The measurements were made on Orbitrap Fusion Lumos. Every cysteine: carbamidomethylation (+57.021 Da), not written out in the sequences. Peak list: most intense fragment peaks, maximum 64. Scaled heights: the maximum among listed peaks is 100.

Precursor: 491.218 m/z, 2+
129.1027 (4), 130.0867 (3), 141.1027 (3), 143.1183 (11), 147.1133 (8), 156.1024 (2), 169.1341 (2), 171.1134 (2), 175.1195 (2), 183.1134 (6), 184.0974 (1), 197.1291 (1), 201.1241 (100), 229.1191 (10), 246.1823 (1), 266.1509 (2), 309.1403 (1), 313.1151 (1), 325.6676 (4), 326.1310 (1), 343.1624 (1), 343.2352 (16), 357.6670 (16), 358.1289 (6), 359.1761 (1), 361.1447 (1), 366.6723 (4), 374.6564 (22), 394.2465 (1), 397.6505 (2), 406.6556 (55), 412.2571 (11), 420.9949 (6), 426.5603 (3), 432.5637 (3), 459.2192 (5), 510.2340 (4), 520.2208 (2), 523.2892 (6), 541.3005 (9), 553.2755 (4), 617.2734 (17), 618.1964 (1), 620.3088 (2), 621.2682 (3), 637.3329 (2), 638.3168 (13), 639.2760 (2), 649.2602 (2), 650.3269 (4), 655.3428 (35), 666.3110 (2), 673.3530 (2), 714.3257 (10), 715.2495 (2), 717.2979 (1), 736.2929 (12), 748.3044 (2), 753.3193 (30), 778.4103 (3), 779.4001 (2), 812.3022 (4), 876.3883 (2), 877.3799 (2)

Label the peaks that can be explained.
y1	147.11
y2	246.18
y3	343.24
y4	510.23
y5	639.28
y6	753.32
b2	229.12
b3	343.16
y1-H2O	129.10
y1-NH3	130.09
y4-H3PO4	412.26
y5-H3PO4	541.30
y5-H2O	621.27
y6-H3PO4	655.34
y6-NH3	736.29
a2	201.12
PV-CO internal	169.13
PV internal	197.13

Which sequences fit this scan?
DLNES[Phospho]PVK, probability 0.99

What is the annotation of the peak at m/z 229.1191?
m/z 229.1191 is identified as b2, representing the first 2 residues (DL), charge 1+.

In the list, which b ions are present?
b2 and b3.

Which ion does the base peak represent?
It is a2 at m/z 201.1241: the first 2 residues (DL), charge 1+, minus CO.

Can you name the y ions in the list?
y1, y2, y3, y4, y5 and y6.